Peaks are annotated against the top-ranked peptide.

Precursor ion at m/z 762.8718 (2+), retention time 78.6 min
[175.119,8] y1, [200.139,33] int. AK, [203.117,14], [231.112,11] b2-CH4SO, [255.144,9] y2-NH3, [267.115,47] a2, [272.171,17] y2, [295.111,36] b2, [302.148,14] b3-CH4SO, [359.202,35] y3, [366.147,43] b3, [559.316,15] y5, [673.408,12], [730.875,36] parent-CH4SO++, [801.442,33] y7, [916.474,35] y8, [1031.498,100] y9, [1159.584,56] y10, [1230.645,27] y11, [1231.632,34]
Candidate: M[Oxidation]FAKDN[Deamidated]EITVSPR
Assignment confidence: 99%
Modified residues: oxidation on M1 and deamidation on N6 | Molecular formula: C65H105N17O23S | Calculated monoisotopic mass: 1523.7290 Da | Error: +0.0 ppm | Bonds covered: 9 of 12 | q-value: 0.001

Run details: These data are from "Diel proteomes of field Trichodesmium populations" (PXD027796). The sample: organism: Trichodesmium; material: colonies of mixed morphology; setting: open ocean surface, subtropical Atlantic; extract: SDS protein extract, tryptic digest. Enzyme: trypsin. The data come from Q Exactive HF.